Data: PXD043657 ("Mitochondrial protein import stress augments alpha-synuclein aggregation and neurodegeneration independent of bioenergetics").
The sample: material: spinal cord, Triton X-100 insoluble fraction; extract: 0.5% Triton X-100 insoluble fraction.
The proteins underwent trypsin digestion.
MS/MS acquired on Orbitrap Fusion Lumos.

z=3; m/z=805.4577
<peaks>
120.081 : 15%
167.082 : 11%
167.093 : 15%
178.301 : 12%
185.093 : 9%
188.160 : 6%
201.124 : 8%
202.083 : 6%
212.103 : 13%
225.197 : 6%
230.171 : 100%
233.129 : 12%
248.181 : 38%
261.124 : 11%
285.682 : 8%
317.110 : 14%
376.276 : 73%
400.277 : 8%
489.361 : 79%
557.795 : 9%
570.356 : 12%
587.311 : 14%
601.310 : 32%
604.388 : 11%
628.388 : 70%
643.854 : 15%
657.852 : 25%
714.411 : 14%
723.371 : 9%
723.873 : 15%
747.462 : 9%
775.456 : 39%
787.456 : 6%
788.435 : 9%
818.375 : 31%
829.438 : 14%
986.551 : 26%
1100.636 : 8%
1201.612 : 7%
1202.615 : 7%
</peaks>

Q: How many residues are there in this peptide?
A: 17 residues long.

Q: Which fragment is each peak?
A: 376.276 y1 +K[+229.1629], 570.356 y2 +H[+57.0215], 285.682 y2++, 714.411 y4 +GS, 829.438 y5 +D, 400.277 b2 +[+229.1629]-LG, 628.388 b4 +LD, 775.456 b5 +F, 986.551 b7 +PN, 747.462 a5, 120.081 immonium F, 230.171 cleaved tag

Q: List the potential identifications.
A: [+229.1629]-LGLDFPNLPYLIDGSH[+57.0215]K[+229.1629] (90%)